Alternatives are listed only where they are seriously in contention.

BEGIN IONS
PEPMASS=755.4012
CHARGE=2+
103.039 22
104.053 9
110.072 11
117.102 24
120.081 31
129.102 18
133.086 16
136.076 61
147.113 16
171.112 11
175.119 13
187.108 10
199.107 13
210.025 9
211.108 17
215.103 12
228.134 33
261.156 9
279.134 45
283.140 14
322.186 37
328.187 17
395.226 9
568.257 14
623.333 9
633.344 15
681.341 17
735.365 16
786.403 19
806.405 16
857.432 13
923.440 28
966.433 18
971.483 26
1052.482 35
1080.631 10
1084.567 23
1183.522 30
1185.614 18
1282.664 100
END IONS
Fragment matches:
imm. F 120.081
y1-H2O 129.102
imm. Y 136.076
y1 147.113
internal PT-CO 171.112
internal PT 199.107
b2-NH3 211.108
b2 228.134
y3 395.226
y5 623.333
y6 786.403
y7 857.432
y8 971.483
y9 1084.567
y10 1185.614
y11 1282.664
Possible identities:
1. VQPTLNAYLDTFK - confident
Mods: none
Monoisotopic mass: 1508.7875 Da
Explained intensity: 48%
Bond coverage: 9 of 12
Measured neutral mass: 1508.788 Da
Order not shown by the fragments: V1-Q2, L9-D10, T11-F12

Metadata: Proteins were cut into peptides with trypsin. Where isotope peaks gave a fragment's charge, it was converted to its singly charged m/z.